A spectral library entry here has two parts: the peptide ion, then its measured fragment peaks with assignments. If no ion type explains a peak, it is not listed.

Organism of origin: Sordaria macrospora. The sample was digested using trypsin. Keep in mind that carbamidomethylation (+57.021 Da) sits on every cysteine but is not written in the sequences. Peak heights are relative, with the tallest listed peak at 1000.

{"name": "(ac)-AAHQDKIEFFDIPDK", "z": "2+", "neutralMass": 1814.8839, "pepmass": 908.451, "peakList": {"129.10": [57, "y1-18"], "130.09": [43, "y1-17"], "147.11": [138, "y1"], "213.09": [78, "internal PD"], "262.14": [114, "y2"], "294.16": [67, "a3"], "322.15": [153, "b3"], "341.18": [92, "y3-18"], "359.19": [1000, "y3"], "450.21": [116, "b4"], "472.28": [236, "y4"], "565.24": [120, "b5"], "587.30": [32, "y5"], "672.81": [71, "b11^2"], "693.33": [85, "b6"], "734.37": [37, "y6"], "788.40": [101, "b7-18"], "806.41": [73, "b7"], "816.40": [29, "y13^2"], "881.43": [45, "y7"], "935.47": [114, "b8"], "1010.49": [47, "y8"], "1082.53": [76, "b9"], "1123.56": [50, "y9"], "1229.60": [58, "b10"], "1251.66": [44, "y10"], "1326.60": [35, "b11-18"], "1344.63": [348, "b11"], "1366.68": [88, "y11"], "1457.71": [443, "b12"], "1477.73": [41, "y12-17"], "1494.75": [70, "y12"]}}
Confidence: 99%